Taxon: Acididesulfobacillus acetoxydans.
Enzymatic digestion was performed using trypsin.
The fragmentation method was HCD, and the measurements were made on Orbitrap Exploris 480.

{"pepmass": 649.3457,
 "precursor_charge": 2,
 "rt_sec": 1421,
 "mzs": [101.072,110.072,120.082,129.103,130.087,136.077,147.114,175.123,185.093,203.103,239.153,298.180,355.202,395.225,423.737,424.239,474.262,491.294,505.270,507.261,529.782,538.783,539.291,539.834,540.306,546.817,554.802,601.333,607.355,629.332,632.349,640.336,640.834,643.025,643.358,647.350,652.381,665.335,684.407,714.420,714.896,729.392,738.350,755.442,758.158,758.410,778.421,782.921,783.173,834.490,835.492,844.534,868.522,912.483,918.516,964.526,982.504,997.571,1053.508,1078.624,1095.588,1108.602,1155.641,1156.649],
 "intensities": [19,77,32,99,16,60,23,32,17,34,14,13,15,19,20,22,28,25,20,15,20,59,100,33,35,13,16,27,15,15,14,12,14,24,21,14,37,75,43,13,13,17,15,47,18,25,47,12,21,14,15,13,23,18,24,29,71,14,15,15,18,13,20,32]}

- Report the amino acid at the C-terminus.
  That is lysine (K).

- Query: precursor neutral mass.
  By the relation M = (m/z − 1.00728) × 2, M is 1296.677 Da.

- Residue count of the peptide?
  The peptide has 13 residues.

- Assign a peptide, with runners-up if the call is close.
  TTIGFIGTGVM(+15.99)GK (confidence 99%)

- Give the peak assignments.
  {"120.08": "immonium F", "129.10": "y1-H2O", "130.09": "y1-NH3", "147.11": "y1", "185.09": "b2-H2O", "203.10": "b2", "298.18": "b3-H2O", "355.20": "b4-H2O", "507.26": "y5", "539.29": "y11-H2O++", "601.33": "y7-CH4SO", "640.34": "p-H2O++", "640.83": "p-NH3++", "665.34": "y7", "714.42": "y8-CH4SO", "778.42": "y8", "982.50": "y10", "1095.59": "y11"}
Probable second peptide in the scan: VRPADLHGTEIAGEIIPR, charge 3, m/z 648.70; its peaks: b6 652.38, y6 684.41, y7 755.44, y8 868.52, y9 997.57, y11 1155.64